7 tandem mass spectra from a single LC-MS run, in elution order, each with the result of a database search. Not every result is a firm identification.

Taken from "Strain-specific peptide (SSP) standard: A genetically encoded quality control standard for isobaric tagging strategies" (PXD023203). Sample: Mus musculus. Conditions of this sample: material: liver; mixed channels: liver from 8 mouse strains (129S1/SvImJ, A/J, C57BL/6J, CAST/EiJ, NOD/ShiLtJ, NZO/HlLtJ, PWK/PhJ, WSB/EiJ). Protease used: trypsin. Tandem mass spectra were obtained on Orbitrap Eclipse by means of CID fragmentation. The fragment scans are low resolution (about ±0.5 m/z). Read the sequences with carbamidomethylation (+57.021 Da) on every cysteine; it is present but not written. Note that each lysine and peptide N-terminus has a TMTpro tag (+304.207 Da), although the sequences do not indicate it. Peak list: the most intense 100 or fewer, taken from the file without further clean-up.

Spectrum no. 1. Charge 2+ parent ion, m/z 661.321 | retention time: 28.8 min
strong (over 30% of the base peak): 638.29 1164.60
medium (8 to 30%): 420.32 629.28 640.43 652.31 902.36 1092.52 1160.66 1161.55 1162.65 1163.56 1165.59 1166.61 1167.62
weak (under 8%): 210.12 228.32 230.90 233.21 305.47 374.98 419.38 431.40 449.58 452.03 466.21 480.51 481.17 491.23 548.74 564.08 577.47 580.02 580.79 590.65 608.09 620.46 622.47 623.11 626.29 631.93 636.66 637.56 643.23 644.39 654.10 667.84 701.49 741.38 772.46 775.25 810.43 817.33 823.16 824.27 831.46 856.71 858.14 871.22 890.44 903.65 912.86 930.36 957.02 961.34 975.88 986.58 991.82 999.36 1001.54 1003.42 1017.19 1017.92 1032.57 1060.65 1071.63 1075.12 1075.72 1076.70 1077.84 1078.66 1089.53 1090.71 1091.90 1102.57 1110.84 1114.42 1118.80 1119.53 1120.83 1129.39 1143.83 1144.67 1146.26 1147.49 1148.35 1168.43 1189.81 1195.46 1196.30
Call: DAYSS(fo)FGSR
Match probability: 40%
Labelled peaks:
mz,ion
420.32,b1
466.21,y4
491.23,b2
652.31,p-H2O++
831.46,y7
902.36,y8
1003.42,b6
1060.65,b7
1119.53,a8
1147.49,b8

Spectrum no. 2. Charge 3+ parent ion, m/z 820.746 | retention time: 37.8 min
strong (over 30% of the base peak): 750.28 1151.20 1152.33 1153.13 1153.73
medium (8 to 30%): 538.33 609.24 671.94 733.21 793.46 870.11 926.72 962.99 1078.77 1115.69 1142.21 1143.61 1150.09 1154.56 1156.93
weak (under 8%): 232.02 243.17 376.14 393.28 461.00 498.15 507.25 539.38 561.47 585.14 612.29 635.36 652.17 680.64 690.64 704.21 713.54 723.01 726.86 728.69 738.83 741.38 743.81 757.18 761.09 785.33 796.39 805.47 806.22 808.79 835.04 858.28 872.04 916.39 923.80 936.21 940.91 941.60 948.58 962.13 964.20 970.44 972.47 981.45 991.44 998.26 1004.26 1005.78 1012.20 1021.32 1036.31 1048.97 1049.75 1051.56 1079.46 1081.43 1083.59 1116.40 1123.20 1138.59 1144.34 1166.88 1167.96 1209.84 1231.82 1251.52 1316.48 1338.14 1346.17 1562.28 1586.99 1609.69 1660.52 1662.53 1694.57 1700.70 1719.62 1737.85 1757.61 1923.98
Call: GGGGGGGGPGGEQETQELASK + a sodium ion in place of a proton (+21.982 Da) (site open)
Match probability: 40%
Labelled peaks:
mz,ion
538.33,y2
539.38,y2 isotope
609.24,y3
733.21,a8 or b15-NH3++
741.38,b15++
805.47,b16++
870.11,b17++ or y14-H2O++
926.72,b18++
936.21,y16++
962.13,b19++
972.47,b11
1209.84,y8
1251.52,b13
1609.69,b16

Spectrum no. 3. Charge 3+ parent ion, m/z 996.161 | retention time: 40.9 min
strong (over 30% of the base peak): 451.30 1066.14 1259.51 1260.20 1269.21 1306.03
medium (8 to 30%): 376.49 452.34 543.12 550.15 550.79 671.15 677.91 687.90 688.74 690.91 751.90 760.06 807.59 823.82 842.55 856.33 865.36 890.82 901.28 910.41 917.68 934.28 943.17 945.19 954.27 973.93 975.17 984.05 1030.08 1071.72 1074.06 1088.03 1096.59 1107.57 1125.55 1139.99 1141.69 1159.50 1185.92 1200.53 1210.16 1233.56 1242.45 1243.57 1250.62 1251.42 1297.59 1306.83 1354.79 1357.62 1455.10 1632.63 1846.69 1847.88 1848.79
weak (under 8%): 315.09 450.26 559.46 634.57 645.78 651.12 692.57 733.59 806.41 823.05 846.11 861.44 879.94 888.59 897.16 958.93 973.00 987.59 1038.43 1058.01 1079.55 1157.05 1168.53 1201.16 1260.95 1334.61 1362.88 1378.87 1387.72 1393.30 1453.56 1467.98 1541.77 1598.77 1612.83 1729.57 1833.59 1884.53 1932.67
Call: APNTPASGANGDGSMSQTQSGS(fo)TVK
Match probability: 50%
Competing matches: APNTPASGANGDGSMSQTQS(fo)GSTVK [30%]; APNTPASGANGDGSMSQTQSGST(fo)VK [10%]
Organism: Achromobacter lyticus
Labelled peaks (top candidate):
mz,ion
451.30,y1
452.34,y1 isotope
550.15,y2
559.46,a3
677.91,y10++
856.33,b6
901.28,y15++
910.41,y6
1030.08,b19-H2O++
1038.43,y7
1066.14,y19++
1071.72,b9
1159.50,b22-H2O++
1200.53,y22++
1210.16,b23-H2O++
1242.45,b11
1243.57,b11 isotope
1250.62,y9-NH3
1259.51,b24-H2O++
1306.03,y24++
1354.79,y10
1357.62,b12
1612.83,y13-NH3
1632.63,b15
1847.88,b17
1848.79,b17 isotope

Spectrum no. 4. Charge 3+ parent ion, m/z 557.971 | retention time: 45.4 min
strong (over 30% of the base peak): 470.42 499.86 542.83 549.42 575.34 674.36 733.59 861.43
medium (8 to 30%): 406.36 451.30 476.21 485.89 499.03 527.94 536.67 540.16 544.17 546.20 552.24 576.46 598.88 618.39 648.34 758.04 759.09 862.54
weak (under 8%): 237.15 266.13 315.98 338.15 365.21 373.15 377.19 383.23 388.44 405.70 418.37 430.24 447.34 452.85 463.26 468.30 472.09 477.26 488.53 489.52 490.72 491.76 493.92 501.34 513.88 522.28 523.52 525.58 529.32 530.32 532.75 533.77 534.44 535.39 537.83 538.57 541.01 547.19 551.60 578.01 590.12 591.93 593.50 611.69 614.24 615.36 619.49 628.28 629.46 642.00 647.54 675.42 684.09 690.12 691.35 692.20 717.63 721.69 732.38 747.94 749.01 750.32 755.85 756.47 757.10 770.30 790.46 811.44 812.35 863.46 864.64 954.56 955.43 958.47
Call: LAEDGAHVVVSS(fo)R
Match probability: 55%
Competing matches: LAEDGAHVVVS(fo)SR [35%]
Organism: Mus musculus
Labelled peaks (top candidate):
mz,ion
377.19,y3
406.36,y7++
418.37,b1
470.42,y9++
476.21,y4
477.26,y4 isotope
499.86,b7++
527.94,y10++
549.42,b8++
552.24,p-H2O+++
575.34,y5
576.46,y5 isotope
598.88,b9++
618.39,b3
619.49,b3 isotope
648.34,b10++
674.36,y6
675.42,y6 isotope
733.59,b4
790.46,b5
811.44,y7
812.35,y7 isotope
861.43,b6
862.54,b6 isotope

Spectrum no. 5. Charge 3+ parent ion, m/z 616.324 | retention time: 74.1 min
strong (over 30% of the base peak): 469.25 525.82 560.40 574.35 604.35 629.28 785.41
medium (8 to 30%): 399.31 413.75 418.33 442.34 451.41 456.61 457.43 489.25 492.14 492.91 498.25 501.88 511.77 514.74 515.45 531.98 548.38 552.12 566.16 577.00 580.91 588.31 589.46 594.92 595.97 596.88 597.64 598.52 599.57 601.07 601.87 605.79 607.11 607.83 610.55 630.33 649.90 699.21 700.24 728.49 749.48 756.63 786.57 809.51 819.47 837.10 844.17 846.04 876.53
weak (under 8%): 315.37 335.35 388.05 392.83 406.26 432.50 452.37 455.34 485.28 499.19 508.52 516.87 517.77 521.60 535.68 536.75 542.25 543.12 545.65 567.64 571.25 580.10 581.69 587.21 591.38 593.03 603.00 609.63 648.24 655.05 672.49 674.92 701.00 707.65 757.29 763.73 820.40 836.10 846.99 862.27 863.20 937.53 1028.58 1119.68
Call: LAQSN(deam)GWGVMVSHR
Match probability: 98%
Modifications: deamidation on N5
Calculated mass: 1845.9480 Da
Stretches of unproven order: Q3-N5, S12-H13
Labelled peaks:
mz,ion
399.31,y3
418.33,b1
489.25,b2
498.25,y4
514.74,y9++
531.98,b7++
560.40,b8++
589.46,a3
629.28,y5
630.33,y5 isotope
728.49,y6
785.41,y7
786.57,y7 isotope
819.47,b5
820.40,b5 isotope
837.10,b13++
876.53,b6
1028.58,y9
1119.68,b8

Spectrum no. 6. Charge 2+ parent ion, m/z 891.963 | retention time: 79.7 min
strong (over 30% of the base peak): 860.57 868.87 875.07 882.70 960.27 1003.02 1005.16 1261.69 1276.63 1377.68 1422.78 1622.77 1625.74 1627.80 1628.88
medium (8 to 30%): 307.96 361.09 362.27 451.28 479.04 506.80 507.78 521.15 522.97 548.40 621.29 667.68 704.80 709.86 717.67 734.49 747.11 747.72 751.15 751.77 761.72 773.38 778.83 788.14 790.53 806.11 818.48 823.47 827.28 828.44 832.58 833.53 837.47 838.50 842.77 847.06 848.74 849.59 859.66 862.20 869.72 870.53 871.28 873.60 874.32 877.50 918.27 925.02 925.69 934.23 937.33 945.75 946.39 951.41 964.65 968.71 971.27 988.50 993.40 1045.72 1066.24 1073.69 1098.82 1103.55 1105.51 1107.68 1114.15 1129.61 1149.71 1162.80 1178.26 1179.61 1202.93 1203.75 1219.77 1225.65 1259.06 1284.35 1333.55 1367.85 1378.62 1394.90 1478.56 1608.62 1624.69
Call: TTPSVVAFT(fo)ADGER
Match probability: 85%
Modifications: formylation on T9
Calculated mass: 1781.9120 Da
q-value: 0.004
Organism: Mus musculus
Stretches of unproven order: S4-V5, V6-A7, T9-D11, G12-E13
Labelled peaks:
mz,ion
361.09,y3
790.53,b5
823.47,y7
882.70,p-H2O++
993.40,y9
1107.68,b8
1179.61,y11
1276.63,y12
1377.68,y13
1378.62,y13 isotope
1422.78,b11
1608.62,b13

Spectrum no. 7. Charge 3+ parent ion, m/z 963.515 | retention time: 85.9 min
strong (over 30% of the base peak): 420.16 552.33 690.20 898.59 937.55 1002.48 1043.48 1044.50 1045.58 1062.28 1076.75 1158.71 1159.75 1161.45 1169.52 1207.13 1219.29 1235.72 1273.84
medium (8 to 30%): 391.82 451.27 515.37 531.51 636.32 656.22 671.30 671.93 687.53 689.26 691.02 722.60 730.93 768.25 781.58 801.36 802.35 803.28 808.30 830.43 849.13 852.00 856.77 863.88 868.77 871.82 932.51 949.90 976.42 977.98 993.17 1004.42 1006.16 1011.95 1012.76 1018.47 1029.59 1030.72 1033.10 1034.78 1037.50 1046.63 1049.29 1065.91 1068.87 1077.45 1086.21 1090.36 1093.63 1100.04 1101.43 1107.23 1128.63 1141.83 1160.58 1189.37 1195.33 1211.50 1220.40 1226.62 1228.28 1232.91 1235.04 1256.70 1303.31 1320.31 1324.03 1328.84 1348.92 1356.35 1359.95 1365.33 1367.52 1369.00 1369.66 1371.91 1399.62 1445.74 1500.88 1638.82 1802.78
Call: DGPLNMILDDGGDLT(fo)NLIHTK
Match probability: 90%
Modifications: formylation on T15
Calculated mass: 2887.5247 Da
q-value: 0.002
Stretches of unproven order: P3-L4, I7-D9, G12-T15, N16-L17
Labelled peaks:
mz,ion
420.16,b1
451.27,y1
515.37,y6++
552.33,y2
687.53,b4
689.26,y3
722.60,y10++
801.36,b5
802.35,y4
808.30,y12++
898.59,y5-NH3
932.51,b6
1029.59,y6
1044.50,y16++ or b17++
1158.71,y7 or b8
1169.52,b19++
1207.13,y19++
1235.04,y20++
1256.70,b9-NH3
1273.84,b9
1445.74,b11
1500.88,y11